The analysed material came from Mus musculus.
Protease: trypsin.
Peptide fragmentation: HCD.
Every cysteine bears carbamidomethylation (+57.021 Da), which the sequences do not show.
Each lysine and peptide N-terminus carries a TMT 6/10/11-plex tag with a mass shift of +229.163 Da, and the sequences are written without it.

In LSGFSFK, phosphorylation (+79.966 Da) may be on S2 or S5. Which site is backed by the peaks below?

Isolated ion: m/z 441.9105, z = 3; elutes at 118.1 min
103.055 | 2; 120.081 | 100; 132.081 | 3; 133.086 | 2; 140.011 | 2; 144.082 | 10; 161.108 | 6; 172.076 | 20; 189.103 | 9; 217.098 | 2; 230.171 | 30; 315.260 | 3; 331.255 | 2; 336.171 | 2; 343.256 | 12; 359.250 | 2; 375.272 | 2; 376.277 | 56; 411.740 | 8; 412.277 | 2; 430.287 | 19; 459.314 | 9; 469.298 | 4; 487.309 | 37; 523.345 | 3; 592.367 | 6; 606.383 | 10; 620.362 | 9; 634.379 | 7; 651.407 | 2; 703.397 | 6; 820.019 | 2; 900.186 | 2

There is a fit between b2 at 430.287, b3 at 487.309 and b4 at 634.379 and S5, and none between b2 at 430.287, b3 at 487.309 and b4 at 634.379 and S2. Site: S5. Peptide: LSGFS(ph)FK.

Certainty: very strong
Peak assignments: 376.277 -> y1, 523.345 -> y2, 343.256 -> b1, 430.287 -> b2, 487.309 -> b3, 634.379 -> b4, 359.250 -> y1-NH3, 592.367 -> y3-H3PO4, 412.277 -> b2-H2O, 469.298 -> b3-H2O, 703.397 -> b5-H3PO4, 315.260 -> a1, 459.314 -> a3, 606.383 -> a4, 120.081 -> imm F, 230.171 -> intact tag